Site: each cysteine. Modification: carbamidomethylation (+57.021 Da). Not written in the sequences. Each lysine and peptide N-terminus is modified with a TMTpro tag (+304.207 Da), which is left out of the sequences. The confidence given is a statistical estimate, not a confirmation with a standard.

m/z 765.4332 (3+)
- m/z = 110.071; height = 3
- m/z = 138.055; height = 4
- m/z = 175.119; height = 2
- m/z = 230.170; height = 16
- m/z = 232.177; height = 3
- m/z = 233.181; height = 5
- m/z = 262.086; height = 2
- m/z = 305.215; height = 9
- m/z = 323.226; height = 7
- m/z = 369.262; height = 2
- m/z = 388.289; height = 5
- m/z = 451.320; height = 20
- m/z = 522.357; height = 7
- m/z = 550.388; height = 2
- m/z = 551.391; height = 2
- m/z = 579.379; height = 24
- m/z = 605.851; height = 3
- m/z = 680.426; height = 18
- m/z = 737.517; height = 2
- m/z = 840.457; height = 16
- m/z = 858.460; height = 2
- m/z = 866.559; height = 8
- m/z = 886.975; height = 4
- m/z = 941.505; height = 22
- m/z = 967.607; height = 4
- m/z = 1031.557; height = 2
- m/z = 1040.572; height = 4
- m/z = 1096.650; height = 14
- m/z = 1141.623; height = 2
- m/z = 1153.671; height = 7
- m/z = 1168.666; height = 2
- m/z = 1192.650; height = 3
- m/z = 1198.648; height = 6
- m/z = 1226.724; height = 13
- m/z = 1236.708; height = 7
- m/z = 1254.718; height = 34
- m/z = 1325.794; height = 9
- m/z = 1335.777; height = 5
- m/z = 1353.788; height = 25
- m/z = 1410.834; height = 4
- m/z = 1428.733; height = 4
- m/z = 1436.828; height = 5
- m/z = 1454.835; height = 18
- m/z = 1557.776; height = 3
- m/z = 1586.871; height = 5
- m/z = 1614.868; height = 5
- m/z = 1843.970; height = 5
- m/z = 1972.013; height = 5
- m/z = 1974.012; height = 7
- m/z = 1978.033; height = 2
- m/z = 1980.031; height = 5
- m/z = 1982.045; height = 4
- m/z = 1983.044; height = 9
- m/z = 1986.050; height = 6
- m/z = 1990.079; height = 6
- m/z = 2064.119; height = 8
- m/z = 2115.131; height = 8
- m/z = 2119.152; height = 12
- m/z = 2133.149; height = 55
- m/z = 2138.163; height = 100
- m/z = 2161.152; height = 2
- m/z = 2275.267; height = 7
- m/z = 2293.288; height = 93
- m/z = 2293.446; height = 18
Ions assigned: 451.320 [y1], 522.357 [y2], 579.379 [y3], 680.426 [y4], 840.457 [y5], 941.505 [y6], 1040.572 [y7], 1141.623 [y8], 1198.648 [y9], 1428.733 [y11], 1557.776 [y12], 737.517 [b1], 369.262 [b1++], 866.559 [b2], 967.607 [b3], 1096.650 [b4], 1153.671 [b5], 1254.718 [b6], 1353.788 [b7], 1454.835 [b8], 1614.868 [b9], 858.460 [b10++], 886.975 [b11++], 1843.970 [b12], 1236.708 [b6-H2O], 1335.777 [b7-H2O], 1436.828 [b8-H2O], 1226.724 [a6], 1325.794 [a7], 1586.871 [a9], 305.215 [intact tag]
ID: KETEGTVTCTGAK
Match probability: 99%
Formula: C79[13C]21H171N19[15N]6O32S
Calculated mass: 2293.2769 Da
Bond coverage: 12 of 12
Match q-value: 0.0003
Species: Rattus norvegicus

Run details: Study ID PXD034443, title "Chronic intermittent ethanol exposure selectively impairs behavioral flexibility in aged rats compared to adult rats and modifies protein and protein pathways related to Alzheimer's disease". Biological source: Rattus norvegicus. Conditions of this sample: material: hippocampus; time: young adult (8 weeks old at start); tmt mix: ethanol gavage and water gavage rats; fraction: 4. Proteins were subjected to digestion with trypsin. Spectra from Q Exactive HF.